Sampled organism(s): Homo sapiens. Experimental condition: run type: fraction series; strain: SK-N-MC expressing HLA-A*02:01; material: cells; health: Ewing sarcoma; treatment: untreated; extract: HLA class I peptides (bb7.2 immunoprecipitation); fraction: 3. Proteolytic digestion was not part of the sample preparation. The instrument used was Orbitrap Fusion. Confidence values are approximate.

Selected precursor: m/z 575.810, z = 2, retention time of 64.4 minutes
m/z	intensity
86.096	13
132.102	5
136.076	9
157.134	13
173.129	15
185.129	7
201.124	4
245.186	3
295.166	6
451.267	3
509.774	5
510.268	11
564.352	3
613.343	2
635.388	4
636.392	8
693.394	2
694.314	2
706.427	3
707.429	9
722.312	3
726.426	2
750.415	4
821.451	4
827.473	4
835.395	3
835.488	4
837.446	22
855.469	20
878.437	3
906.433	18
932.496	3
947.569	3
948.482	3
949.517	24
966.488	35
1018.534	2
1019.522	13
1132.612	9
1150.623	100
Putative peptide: ALESGRYELL
Certainty: high, 99%
Molecular formula: C51H83N13O17; Calculated monoisotopic mass: 1149.6030 Da; Intensity explained: 39%; Bonds covered: 6 of 9; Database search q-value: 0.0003; Protein's organism: Homo sapiens; Measured neutral mass: 1149.605 Da
Ions assigned: 86.096 (immonium L/I); 132.102 (y1); 136.076 (immonium Y); 157.134 (a2); 185.129 (b2); 245.186 (y2); 510.268 (b9^2); 693.394 (y5); 750.415 (y6); 837.446 (y7); 878.437 (a8); 906.433 (b8); 948.482 (y8-H2O); 966.488 (y8); 1019.522 (b9)
Probably mixed in: SLNQAALYRL [z=2] - 201.124 (b2); 451.267 (y3); 564.352 (y4); 635.388 (y5); 706.427 (y6)